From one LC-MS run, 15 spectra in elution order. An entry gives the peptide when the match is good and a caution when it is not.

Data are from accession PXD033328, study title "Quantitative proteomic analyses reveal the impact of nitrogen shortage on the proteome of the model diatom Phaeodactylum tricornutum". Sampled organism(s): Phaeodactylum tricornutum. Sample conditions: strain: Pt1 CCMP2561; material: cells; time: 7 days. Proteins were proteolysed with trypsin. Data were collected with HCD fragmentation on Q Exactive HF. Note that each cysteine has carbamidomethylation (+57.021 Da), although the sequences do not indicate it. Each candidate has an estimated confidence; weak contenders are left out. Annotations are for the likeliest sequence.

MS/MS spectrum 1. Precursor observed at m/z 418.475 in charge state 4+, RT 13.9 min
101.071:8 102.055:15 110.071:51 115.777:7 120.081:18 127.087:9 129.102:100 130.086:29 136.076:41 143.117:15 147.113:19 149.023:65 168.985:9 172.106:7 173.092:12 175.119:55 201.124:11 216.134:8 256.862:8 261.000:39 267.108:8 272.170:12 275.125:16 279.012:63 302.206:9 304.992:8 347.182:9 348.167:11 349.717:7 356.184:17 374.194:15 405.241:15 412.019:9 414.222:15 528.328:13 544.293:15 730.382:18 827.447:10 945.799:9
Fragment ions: 101.071: immonium Q; 102.055: immonium E; 110.071: immonium H; 175.119: y1; 272.170: y2; 275.125: b2; 356.184: b3-18; 374.194: b3; 414.222: y7^2+; 528.328: y4; 544.293: b5; 730.382: y6; 827.447: y7
Sequences that fit:
1. HHVVAVEAPSDQKPR via the M+1 peak: high, 99%
Elemental formula: C72H116N24O22
Theoretical neutral mass: 1668.8696 Da
From protein: Uncharacterized protein (PTTT1_LOCUS32615, A0A8J9SQL0)

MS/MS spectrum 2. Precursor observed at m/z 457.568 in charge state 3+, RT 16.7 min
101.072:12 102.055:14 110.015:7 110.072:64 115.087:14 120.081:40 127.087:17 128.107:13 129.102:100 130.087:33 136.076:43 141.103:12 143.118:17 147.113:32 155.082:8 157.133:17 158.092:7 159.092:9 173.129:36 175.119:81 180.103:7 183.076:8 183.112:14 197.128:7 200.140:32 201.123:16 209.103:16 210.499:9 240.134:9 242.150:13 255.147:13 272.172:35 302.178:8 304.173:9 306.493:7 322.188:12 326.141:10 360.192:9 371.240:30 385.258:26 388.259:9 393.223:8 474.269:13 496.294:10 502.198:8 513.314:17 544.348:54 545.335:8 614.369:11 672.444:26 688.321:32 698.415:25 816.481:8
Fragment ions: 101.072: immonium Q; 102.055: immonium E; 110.072: immonium H; 157.133: a2; 158.092: y1-17; 175.119: y1; 255.147: y2-17; 272.172: y2; 304.173: b3-18; 322.188: b3; 385.258: y3; 393.223: b4; 496.294: y4-17; 513.314: y4; 614.369: y5
Sequences that fit:
1. ALHASEM[+15.9949]TQLPR via the M+1 peak: high, 99%
Elemental formula: C57H96N18O19S
Theoretical neutral mass: 1368.6820 Da
From protein: Uncharacterized protein (PTTT1_LOCUS54102, A0A8J9TGN2)

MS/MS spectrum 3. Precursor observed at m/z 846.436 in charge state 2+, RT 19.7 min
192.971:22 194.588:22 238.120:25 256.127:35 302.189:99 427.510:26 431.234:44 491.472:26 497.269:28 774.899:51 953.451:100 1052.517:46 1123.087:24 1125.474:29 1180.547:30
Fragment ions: 238.120: internal PGT-18; 256.127: internal PGT; 431.234: y4; 497.269: internal PGTLQ; 774.899: y16^2+; 953.451: y10; 1052.517: y11
Sequences that fit:
1. AAPGTLQVGGGVHDANAR via the M+1 peak: low, 60%
2. none of these: low, 40%

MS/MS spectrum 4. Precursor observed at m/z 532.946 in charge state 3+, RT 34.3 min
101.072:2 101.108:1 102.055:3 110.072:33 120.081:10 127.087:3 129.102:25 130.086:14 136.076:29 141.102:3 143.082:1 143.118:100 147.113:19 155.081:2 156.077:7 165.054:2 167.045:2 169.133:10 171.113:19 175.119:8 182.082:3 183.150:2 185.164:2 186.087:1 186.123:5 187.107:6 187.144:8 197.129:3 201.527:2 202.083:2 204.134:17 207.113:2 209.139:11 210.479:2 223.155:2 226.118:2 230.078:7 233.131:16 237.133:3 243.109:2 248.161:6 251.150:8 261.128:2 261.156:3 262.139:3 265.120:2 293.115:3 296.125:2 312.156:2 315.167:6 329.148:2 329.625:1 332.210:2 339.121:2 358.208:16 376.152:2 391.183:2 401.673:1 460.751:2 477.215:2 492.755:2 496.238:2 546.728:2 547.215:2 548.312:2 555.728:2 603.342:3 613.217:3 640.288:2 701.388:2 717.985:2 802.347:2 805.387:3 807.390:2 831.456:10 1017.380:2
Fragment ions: 101.072: immonium Q; 101.108: immonium K; 110.072: immonium H; 129.102: y1-18; 130.086: y1-17; 147.113: y1; 186.123: y2-18; 187.107: y2-17; 202.083: a2; 204.134: y2; 230.078: b2; 261.156: y3; 329.148: b3; 358.208: y4; 460.751: y9-64^2+; 492.755: y9^2+
Sequences that fit:
1. NDVAVLHM[+15.9949]TLQPGGK via the M+1 peak: high, 99%
Elemental formula: C68H114N20O22S
Theoretical neutral mass: 1594.8137 Da
From protein: Pirin (PTTT1_LOCUS55333, A0A8J9TG91)

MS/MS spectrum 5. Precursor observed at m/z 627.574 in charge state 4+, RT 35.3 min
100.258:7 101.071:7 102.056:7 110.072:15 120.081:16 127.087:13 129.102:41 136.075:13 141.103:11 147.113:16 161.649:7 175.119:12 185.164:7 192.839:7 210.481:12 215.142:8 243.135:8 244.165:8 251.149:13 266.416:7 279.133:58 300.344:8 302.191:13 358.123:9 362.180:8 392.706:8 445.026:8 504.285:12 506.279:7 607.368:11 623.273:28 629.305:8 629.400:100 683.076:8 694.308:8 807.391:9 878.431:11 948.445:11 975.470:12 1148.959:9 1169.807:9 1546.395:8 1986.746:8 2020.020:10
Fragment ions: 101.071: immonium Q; 102.056: immonium E; 110.072: immonium H; 120.081: immonium F; 129.102: y1-18; 147.113: y1; 251.149: b2; 362.180: b3-18; 623.273: b5; 694.308: b6; 807.391: y6; 878.431: y7; 975.470: y8
Sequences that fit:
1. HLENEAPSNKPLLSPAQEQQFK via the M+2 peak: fairly high, 85%
2. none of these: very low, 15%
Elemental formula: C110H173N31O36
Theoretical neutral mass: 2504.2660 Da
From protein: Uncharacterized protein (PTTT1_LOCUS3872, A0A8J9X0I1)

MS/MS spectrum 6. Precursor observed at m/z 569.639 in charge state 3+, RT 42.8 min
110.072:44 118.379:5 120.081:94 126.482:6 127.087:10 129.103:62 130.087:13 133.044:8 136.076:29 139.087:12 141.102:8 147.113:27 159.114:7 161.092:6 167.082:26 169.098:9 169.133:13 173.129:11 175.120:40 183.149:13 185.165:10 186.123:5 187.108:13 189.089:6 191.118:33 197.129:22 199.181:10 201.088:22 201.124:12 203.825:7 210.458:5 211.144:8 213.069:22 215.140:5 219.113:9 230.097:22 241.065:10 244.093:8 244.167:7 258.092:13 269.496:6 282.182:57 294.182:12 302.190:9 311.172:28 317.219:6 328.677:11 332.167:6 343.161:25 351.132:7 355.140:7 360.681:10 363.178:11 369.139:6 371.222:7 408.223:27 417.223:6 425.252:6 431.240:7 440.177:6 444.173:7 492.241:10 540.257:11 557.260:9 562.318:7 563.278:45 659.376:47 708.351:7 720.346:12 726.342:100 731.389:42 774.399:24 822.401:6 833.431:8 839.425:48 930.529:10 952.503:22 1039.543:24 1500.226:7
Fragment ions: 110.072: immonium H; 127.087: a2; 129.103: y1-18; 130.087: y1-17; 147.113: y1; 159.114: y3^2+; 201.124: y2-17; 317.219: y3; 360.681: b7^2+; 363.178: b4; 371.222: y4-17; 408.223: b8-18^2+; 417.223: b8^2+; 562.318: y6; 659.376: y7; 720.346: b7; 774.399: y8; 833.431: b8
Sequences that fit:
1. GPAHPIM[+15.9949]LVDPSSAVAK via the M+1 peak: high, 99%
Elemental formula: C75H124N20O23S
Theoretical neutral mass: 1704.8869 Da
From protein: Amine oxidase (PTTT1_LOCUS13067, A0A8J9T229)

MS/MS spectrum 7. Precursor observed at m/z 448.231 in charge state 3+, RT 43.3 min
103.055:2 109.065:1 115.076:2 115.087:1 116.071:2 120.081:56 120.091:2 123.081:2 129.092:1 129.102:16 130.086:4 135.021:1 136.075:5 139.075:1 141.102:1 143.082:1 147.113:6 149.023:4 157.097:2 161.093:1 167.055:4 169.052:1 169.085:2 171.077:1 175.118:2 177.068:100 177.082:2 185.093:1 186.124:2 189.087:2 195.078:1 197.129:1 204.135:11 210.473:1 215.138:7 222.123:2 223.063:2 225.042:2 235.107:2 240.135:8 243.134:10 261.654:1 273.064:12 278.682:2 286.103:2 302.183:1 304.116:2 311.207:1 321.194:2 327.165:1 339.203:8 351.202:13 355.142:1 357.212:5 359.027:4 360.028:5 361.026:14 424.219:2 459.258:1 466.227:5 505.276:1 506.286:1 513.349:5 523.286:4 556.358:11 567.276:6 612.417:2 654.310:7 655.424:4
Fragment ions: 120.081: immonium F; 129.102: y1-18; 130.086: y1-17; 147.113: y1; 186.124: y2-18; 204.135: y2; 240.135: b2-18; 286.103: internal STD-18; 304.116: internal STD; 339.203: b3-18; 351.202: y3; 357.212: b3; 466.227: y4; 523.286: b5-18; 567.276: y5; 654.310: y6
Sequences that fit:
1. EKVPSFSTDFGK via the M+1 peak: high, 99%
Elemental formula: C61H92N14O20
Theoretical neutral mass: 1340.6612 Da
From protein: SAP domain-containing protein (PHATRDRAFT_43037, B7FQE7)

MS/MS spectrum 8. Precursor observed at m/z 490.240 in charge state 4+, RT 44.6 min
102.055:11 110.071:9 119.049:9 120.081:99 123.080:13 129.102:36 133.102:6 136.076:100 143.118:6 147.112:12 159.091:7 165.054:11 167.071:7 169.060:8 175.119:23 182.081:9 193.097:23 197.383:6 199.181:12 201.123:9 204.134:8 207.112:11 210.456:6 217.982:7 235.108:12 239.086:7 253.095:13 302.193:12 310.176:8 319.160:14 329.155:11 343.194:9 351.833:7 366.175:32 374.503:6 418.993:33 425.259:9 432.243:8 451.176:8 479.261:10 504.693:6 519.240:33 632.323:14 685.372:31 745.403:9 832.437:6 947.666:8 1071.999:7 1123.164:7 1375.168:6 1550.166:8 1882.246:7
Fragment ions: 102.055: immonium E; 110.071: immonium H; 136.076: immonium Y; 175.119: y1; 253.095: b2; 343.194: y5^2+; 366.175: b3; 425.259: y3; 479.261: b4; 685.372: y5
Sequences that fit:
1. DHLIVYGQEGCPYLHR via the M+1 peak: medium, 80%
2. none of these: very low, 20%

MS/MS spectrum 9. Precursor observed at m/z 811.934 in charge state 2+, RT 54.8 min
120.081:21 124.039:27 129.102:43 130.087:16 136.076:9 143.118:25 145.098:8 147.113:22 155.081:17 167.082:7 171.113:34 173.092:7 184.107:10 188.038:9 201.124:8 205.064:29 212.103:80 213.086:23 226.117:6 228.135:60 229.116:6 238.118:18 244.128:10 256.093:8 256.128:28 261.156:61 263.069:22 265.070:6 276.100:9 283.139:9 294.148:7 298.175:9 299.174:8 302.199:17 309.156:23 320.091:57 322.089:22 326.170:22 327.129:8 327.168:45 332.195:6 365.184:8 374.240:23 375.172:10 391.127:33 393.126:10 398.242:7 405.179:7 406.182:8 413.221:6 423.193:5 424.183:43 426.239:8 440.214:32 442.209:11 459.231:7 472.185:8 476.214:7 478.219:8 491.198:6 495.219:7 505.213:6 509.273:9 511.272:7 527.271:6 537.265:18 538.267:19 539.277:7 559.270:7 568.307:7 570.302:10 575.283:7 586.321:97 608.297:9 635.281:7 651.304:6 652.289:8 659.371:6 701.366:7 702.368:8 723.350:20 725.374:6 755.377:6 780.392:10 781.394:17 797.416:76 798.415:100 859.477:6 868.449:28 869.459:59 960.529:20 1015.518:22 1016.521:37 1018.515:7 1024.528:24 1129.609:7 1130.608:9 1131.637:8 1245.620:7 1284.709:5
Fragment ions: 129.102: y1-18; 130.087: y1-17; 145.098: a2; 147.113: y1; 155.081: b2-18; 173.092: b2; 294.148: y2; 309.156: b4-18; 327.168: b4; 365.184: y3; 659.371: y7-64; 725.374: y15^2+; 960.529: y10-64; 1024.528: y10
Sequences that fit:
1. TAPGTAVTSLGSTLAM[+15.9949]K via the M+1 peak: low, 45%
2. none of these: low, 55%

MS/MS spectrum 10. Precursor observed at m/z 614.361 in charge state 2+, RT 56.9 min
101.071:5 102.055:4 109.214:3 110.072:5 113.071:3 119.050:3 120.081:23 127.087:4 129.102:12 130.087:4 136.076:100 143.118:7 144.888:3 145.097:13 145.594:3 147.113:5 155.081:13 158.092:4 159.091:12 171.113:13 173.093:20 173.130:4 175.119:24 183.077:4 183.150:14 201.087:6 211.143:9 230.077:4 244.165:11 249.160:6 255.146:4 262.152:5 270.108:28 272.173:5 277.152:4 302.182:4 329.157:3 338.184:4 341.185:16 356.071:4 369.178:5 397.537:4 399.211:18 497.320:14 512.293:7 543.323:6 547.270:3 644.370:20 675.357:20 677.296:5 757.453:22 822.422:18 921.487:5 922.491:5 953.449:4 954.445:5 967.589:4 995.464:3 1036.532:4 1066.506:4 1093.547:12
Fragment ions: 145.097: a2; 155.081: b2-18; 158.092: y1-17; 173.093: b2; 175.119: y1; 255.146: y2-17; 272.173: y2; 543.323: y5; 644.370: y6; 757.453: y7; 967.589: y9
Sequences that fit:
1. TASPILTASLPR via the M+1 peak: high, 99%
Elemental formula: C54H95N15O17
Theoretical neutral mass: 1225.7030 Da
From protein: Uncharacterized protein (PTTT1_LOCUS44529, A0A8J9SE83)

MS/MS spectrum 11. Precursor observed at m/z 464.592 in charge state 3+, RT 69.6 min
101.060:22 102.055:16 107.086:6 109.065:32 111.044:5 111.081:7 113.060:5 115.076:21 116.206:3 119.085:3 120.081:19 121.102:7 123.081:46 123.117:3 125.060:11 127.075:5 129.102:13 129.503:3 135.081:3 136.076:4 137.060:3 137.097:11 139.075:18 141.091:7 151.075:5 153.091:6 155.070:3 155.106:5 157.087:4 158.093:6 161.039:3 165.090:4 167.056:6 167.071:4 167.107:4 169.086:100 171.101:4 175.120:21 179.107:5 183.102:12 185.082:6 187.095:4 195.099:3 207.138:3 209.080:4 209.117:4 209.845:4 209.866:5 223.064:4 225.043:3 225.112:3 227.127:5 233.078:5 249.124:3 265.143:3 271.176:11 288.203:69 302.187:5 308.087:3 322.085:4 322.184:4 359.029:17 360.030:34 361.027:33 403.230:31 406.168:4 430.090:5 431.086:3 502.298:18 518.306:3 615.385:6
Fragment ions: 102.055: immonium E; 120.081: immonium F; 158.093: y1-17; 175.120: y1; 271.176: y2-17; 288.203: y2; 403.230: y3; 502.298: y4; 615.385: y5
Sequences that fit:
1. KLFEEELVDLR via the M+1 peak: high, 99%
Elemental formula: C63H103N15O20
Theoretical neutral mass: 1389.7504 Da
From protein: Calponin-homology (CH) domain-containing protein (PHATRDRAFT_45285, B7FX51)

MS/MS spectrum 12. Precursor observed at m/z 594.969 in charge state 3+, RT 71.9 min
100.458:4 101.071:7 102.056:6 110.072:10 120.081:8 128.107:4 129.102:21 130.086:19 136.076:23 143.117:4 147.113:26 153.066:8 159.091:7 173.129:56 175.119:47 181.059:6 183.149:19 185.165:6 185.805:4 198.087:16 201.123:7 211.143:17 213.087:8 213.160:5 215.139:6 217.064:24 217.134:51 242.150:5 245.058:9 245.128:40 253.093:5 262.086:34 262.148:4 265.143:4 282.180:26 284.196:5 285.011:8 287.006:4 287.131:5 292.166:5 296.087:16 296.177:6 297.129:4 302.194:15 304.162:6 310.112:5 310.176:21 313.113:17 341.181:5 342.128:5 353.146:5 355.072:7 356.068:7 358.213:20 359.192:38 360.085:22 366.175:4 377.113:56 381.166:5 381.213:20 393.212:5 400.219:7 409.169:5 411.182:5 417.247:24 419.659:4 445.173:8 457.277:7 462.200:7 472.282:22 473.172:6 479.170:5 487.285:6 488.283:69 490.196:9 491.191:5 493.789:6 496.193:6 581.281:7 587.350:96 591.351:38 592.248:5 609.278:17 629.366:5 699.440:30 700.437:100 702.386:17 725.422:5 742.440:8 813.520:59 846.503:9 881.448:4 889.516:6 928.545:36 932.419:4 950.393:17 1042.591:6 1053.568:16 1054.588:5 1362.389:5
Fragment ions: 101.071: immonium Q; 102.056: immonium E; 110.072: immonium H; 129.102: y1-18; 130.086: y1-17; 136.076: immonium Y; 147.113: y1; 159.091: immonium W; 292.166: y2-18; 296.177: y5^2+; 310.176: y2; 381.166: b3; 381.213: y3; 411.182: b7^2+; 496.193: b4; 581.281: a5; 591.351: y5; 609.278: b5; 702.386: y6-17; 950.393: b8
Sequences that fit:
1. WGHDLPDELQPLAYK via the M+1 peak: high, 99%
Elemental formula: C83H120N20O24
Theoretical neutral mass: 1780.8784 Da
From protein: O-acetylhomoserine (PHATRDRAFT_50964, B7G117)

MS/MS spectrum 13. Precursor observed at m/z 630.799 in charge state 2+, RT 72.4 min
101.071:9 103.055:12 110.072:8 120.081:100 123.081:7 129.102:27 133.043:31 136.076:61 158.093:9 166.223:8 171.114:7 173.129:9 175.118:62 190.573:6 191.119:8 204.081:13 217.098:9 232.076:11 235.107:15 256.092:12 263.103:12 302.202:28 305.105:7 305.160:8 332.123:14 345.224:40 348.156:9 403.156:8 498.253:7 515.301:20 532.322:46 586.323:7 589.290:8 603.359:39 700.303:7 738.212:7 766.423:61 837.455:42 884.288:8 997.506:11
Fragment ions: 120.081: immonium F; 133.043: immonium C(cam); 136.076: immonium Y; 158.093: y1-17; 175.118: y1; 204.081: internal CA-28; 232.076: internal CA; 235.107: a2; 263.103: b2; 305.160: y2-17; 515.301: y4-17; 532.322: y4; 603.359: y5; 766.423: y6; 837.455: y7
Sequences that fit:
1. FDCAYAPLFR via the M+1 peak: high, 99%
Elemental formula: C59H82N14O15S
Theoretical neutral mass: 1258.5805 Da
From protein: GST C-terminal domain-containing protein (PTTT1_LOCUS8794, A0A8J9X1F6)

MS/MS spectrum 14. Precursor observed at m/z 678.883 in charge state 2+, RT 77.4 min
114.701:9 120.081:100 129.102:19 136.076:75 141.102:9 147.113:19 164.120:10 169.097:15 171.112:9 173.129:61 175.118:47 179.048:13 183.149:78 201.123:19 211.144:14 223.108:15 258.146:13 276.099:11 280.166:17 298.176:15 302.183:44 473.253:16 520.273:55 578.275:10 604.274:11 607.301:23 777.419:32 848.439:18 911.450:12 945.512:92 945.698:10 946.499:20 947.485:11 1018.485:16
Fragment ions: 120.081: immonium F; 129.102: y1-18; 141.102: internal PA-28; 147.113: y1; 169.097: internal PA; 171.112: internal GI; 173.129: a2; 183.149: internal PL-28; 201.123: b2; 211.144: internal PL; 258.146: y2-18; 280.166: b3-18; 298.176: b3; 473.253: y9^2+; 520.273: y4; 607.301: y5; 777.419: y7; 848.439: y8; 945.512: y9
Sequences that fit:
1. LSPLPAGISPFEK via the M+1 peak: high, 99%
Elemental formula: C64H102N14O18
Theoretical neutral mass: 1354.7497 Da
From protein: DUF1995 domain-containing protein (PTTT1_LOCUS42469, A0A8J9TCQ9)

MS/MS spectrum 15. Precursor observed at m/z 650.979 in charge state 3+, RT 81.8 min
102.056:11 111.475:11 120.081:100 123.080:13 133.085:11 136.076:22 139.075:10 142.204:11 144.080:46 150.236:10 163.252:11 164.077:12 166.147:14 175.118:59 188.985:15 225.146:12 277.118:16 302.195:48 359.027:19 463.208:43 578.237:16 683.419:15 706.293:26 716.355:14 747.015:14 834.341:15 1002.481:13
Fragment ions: 102.056: immonium E; 120.081: immonium F; 175.118: y1; 277.118: internal FE; 463.208: y3; 578.237: y4; 706.293: y5; 834.341: y6; 1002.481: b9
Sequences that fit:
1. LPPPSSFFELQQDCQR via the M+2 peak: fairly high, 90%
Elemental formula: C86H129N23O27S
Theoretical neutral mass: 1947.9149 Da
From protein: DUF1995 domain-containing protein (PHATR_44212, B5Y5Q7)